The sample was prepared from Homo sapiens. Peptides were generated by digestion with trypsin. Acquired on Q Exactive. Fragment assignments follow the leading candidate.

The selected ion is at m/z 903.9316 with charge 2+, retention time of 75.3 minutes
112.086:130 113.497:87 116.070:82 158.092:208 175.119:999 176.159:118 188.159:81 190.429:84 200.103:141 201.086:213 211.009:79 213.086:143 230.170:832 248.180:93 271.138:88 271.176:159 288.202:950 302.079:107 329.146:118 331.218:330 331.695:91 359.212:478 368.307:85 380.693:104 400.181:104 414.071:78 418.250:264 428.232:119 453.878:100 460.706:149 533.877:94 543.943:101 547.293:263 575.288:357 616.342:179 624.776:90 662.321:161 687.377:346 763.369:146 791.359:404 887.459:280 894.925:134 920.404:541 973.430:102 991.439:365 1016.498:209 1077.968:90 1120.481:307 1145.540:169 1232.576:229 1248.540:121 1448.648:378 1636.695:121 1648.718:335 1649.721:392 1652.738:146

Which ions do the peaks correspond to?
175.119 y1 +R | 288.202 y2 +L | 616.342 y6 | 687.377 y7 +A | 887.459 y9 +AE | 1016.498 y10 +E | 1145.540 y11 +E | 1232.576 y12 +S | 1448.648 y14 +SE | 359.212 b1 +[TMT6plex]-E | 575.288 b3 +SE | 662.321 b4 +S | 791.359 b5 +E | 920.404 b6 +E | 991.439 b7 +A | 1120.481 b8 +E | 1248.540 b10 +AG | 158.092 y1-NH3 | 271.176 y2-NH3 | 428.232 b2-H2O | 973.430 b7-H2O | 331.218 a1 | 418.250 a2 | 547.293 a3 | 763.369 a5 | 894.925 precursor-H2O^2+ | 200.103 internal-AGA | 201.086 internal-EA | 271.138 internal-AGAA | 329.146 internal-AEAG | 112.086 imm(R-NH3) | 230.170 intact tag

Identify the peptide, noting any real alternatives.
[TMT6plex]-ESESEEAEAGAAELR
Certainty: 0.99

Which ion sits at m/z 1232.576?
Ion: y12. m/z: 1232.576. Corresponds to the last 12 residues (SEEAEAGAAELR), charge 1+.